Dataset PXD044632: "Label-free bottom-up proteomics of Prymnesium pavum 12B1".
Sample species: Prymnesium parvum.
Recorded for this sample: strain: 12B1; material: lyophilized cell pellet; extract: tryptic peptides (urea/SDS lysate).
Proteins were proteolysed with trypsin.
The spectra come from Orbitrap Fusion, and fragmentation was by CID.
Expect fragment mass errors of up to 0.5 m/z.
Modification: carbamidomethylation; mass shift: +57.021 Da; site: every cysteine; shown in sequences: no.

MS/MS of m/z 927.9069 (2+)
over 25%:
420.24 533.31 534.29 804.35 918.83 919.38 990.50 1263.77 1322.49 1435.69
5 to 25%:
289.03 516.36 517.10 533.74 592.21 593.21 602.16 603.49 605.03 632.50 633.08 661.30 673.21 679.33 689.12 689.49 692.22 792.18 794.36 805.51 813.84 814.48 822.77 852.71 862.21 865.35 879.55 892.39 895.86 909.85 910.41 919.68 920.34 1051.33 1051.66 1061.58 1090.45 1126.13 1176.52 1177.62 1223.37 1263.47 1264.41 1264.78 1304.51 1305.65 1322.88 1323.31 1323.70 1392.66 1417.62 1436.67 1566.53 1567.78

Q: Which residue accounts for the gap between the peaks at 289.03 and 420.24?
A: A residue mass of 131.04, that of methionine (M), matches the observed gap of 131.21.

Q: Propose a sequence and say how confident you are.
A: VEYAESDAADDGVIMNR
Reliability: 99%

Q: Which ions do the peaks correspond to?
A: {"y2": 289.03, "y3": 420.24, "y4-NH3": 516.36, "y4": 533.31, "b5": 592.21, "b5 13C": 593.21, "y5 or y12^2": 632.50, "b6-H2O": 661.30, "b6": 679.33, "y6": 689.49, "b7": 794.36, "y7": 804.35, "y7 13C": 805.51, "y15^2": 813.84, "b8": 865.35, "precursor-H2O^2": 918.83, "y9": 990.50, "b10": 1051.33, "y10": 1061.58, "y11": 1176.52, "b12": 1223.37, "y12": 1263.77, "b13-H2O": 1304.51, "b13": 1322.49, "y13": 1392.66, "b14-H2O": 1417.62, "b14": 1435.69, "b14 13C": 1436.67, "b15": 1566.53}